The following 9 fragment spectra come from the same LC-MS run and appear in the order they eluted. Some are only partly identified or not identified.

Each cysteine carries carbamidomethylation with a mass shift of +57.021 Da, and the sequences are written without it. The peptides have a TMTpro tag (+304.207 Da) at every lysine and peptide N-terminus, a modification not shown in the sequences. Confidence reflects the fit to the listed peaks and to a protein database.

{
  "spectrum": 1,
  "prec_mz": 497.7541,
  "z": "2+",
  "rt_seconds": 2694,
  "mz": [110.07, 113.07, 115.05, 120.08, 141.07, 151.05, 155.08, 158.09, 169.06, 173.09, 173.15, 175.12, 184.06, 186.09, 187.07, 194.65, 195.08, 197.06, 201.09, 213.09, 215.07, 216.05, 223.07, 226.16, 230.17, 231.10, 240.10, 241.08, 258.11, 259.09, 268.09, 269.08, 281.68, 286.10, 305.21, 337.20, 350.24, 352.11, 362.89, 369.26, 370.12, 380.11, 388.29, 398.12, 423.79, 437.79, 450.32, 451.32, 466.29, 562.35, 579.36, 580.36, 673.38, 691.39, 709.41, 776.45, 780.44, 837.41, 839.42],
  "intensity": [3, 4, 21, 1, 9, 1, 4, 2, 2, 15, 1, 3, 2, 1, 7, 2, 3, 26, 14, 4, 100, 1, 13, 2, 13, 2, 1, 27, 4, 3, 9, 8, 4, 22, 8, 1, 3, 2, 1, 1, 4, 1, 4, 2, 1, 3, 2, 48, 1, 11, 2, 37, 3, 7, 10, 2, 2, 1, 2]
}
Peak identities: no ion series assigned
Match: unknown
Precursor neutral mass: 993.494 Da

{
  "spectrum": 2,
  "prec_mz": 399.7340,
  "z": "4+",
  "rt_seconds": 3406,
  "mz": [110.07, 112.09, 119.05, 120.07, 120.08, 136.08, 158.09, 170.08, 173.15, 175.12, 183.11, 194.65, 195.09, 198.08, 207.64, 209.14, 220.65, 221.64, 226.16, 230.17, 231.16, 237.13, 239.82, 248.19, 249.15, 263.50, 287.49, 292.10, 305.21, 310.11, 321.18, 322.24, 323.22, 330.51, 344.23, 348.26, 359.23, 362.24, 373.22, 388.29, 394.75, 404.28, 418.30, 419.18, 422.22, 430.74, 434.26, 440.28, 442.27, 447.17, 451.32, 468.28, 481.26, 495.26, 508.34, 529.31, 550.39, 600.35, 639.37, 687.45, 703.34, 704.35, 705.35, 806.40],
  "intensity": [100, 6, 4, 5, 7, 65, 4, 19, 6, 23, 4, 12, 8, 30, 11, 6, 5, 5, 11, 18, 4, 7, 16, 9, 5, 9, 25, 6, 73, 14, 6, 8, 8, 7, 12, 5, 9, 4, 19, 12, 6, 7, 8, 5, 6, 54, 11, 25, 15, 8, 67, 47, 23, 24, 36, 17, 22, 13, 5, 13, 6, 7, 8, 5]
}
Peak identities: 451.32 is y1; 226.16 is y1^2; 508.34 is y2; 231.16 is b1^2; 373.22 is b3^2; 249.15 is b3^3; 430.74 is b4^2; 287.49 is b4^3; 495.26 is b5^2; 330.51 is b5^3; 422.22 is b4-NH3^2; 110.07 is Imm-H; 112.09 is Imm-R-NH3; 120.08 is Imm-F; 305.21 is tag ion
Match: RFHDEVGK 75%; else another sequence or form 25%
Precursor neutral mass: 1594.907 Da

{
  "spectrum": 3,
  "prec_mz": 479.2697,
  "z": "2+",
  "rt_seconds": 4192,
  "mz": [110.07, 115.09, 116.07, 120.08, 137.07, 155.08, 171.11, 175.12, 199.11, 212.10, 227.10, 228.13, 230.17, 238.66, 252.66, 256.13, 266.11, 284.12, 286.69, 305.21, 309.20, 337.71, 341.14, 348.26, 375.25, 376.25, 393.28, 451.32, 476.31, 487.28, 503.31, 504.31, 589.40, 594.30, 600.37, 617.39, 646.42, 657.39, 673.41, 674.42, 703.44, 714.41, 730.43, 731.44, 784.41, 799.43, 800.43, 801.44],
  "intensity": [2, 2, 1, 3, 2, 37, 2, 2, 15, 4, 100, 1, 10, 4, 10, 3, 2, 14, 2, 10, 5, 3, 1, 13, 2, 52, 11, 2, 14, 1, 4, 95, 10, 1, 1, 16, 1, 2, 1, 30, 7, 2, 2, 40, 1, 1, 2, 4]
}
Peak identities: no ion series assigned
Match: no confident match
Precursor neutral mass: 956.525 Da

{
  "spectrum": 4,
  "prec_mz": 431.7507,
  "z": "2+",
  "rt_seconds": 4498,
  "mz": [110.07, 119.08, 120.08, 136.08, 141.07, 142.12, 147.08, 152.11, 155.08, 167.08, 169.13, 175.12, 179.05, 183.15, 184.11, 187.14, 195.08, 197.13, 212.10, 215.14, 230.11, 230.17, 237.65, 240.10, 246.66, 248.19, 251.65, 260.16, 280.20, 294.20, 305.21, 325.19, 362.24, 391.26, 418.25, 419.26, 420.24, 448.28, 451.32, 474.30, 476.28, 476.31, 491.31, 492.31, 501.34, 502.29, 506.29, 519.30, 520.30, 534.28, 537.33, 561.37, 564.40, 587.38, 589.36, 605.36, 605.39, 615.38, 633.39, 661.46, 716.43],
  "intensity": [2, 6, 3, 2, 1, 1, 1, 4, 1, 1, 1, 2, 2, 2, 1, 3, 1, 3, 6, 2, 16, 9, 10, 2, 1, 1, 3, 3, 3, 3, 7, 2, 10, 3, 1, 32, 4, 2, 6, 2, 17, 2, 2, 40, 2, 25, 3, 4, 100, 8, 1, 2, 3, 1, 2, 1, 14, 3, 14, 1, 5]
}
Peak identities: no ion series assigned
Match: no reliable match
Precursor neutral mass: 861.487 Da

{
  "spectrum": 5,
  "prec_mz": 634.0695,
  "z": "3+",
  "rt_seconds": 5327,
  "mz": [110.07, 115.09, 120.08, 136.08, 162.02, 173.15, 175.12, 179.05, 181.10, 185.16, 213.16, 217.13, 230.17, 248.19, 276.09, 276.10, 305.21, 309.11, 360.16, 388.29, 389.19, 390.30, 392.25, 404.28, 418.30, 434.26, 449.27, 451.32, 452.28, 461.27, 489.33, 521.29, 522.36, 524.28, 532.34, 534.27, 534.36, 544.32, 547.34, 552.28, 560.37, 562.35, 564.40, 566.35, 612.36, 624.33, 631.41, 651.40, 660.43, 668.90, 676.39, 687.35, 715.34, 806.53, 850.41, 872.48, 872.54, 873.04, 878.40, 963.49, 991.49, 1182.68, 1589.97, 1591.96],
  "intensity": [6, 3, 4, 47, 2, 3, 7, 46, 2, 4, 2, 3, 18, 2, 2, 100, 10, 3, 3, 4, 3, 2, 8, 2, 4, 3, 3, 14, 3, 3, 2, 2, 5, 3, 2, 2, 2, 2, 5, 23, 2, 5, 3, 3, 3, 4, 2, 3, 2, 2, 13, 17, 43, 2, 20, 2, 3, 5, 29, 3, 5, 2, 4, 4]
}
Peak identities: 451.32 is y1; 564.40 is y2; 806.53 is y4; 418.30 is b1; 547.34 is b2; 612.36 is b5^2; 668.90 is b6^2; 390.30 is a1; 305.21 is tag ion
Match: LEKDEIIK 85%; else another sequence or form 15%
Calculated monoisotopic mass: 1899.1862 Da; Taxon: Homo sapiens; Precursor neutral mass: 1899.187 Da

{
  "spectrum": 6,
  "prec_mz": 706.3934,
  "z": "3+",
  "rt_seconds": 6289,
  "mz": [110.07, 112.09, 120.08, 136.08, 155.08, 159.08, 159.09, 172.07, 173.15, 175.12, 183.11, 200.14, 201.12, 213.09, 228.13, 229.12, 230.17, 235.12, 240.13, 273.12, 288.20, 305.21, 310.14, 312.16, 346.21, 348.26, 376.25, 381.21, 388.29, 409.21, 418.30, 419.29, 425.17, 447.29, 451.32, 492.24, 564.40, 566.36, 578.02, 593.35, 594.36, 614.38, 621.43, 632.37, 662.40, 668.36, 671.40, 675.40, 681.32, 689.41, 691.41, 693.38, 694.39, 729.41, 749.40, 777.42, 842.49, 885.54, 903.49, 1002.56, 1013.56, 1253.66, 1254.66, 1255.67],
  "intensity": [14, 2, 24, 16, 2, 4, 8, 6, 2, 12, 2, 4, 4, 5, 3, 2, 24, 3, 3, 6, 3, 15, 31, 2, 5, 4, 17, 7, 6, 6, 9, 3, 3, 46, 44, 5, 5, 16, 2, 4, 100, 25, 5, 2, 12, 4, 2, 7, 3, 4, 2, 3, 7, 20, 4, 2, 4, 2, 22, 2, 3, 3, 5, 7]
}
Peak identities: no ion series assigned
Match: unknown
Precursor neutral mass: 2116.158 Da

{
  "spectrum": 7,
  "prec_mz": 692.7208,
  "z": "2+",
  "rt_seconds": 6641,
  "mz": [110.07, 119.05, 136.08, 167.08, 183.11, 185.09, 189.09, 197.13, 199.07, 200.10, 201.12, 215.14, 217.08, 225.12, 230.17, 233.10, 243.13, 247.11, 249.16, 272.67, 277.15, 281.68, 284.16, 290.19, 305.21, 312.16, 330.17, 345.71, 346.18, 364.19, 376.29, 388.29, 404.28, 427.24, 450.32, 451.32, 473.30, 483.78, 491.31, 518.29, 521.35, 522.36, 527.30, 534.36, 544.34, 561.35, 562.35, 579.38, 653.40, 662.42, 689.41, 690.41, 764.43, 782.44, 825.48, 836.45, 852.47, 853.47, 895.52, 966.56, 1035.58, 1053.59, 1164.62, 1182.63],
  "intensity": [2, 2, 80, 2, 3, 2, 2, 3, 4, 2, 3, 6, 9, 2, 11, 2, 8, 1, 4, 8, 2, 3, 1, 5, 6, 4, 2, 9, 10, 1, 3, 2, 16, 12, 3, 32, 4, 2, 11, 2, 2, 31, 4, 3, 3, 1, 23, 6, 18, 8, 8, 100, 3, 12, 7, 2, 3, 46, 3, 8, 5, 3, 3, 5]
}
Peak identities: no ion series assigned
Match: no confident match
Precursor neutral mass: 1383.427 Da

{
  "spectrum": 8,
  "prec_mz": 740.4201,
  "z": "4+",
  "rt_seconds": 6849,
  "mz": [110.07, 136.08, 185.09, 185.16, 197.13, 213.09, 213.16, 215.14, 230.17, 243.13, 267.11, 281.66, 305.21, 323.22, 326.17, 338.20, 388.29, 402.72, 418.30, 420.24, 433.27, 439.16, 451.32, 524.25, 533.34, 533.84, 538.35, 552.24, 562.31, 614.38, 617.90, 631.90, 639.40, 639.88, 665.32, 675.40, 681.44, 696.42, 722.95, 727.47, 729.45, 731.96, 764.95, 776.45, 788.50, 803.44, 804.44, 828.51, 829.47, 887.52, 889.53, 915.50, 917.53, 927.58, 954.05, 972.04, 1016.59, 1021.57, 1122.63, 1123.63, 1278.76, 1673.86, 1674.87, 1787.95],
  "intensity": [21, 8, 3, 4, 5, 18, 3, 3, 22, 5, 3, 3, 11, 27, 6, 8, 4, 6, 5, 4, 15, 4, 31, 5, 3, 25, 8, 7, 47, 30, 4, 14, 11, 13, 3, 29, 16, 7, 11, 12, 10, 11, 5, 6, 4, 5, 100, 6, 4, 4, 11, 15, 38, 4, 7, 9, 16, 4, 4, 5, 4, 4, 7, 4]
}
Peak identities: 451.32 is y1; 433.27 is b1; 562.31 is b2; 675.40 is b3; 305.21 is tag ion
Match: QELIKQWENTIEQMQK 70%; else another sequence or form 30%
Precursor neutral mass: 2957.651 Da

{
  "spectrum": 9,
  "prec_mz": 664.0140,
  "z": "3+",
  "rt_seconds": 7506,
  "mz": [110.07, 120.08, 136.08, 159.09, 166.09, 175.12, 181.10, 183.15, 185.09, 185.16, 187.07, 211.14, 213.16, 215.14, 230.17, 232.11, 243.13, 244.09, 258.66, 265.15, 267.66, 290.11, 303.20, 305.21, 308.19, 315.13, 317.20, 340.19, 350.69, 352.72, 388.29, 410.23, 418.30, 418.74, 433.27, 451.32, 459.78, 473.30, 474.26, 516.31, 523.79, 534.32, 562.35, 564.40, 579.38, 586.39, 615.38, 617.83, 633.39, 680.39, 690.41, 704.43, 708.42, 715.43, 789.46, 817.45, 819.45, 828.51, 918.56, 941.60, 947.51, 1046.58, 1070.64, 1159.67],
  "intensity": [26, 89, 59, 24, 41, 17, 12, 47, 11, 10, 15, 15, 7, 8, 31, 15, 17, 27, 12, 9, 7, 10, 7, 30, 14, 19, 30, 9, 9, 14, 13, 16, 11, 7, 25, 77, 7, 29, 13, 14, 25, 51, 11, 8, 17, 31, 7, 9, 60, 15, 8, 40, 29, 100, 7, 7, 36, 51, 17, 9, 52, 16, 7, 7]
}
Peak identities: no ion series assigned
Match: no confident match
Precursor neutral mass: 1989.020 Da

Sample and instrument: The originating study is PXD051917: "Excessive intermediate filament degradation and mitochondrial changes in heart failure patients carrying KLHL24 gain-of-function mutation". The sample was sourced from Homo sapiens. The study asks how a gain-of-function mutation in the ubiquitin ligase adaptor KLHL24 causes heart failure. It compares patient-derived induced pluripotent stem cell cardiomyocytes carrying the mutation with gene-repaired isogenic controls by TMT proteomics, and patient left ventricle tissue with control tissue by label-free proteomics. Proteins were cut into peptides with trypsin. The mass spectrometer used was Orbitrap Exploris 480, with HCD as the fragmentation method.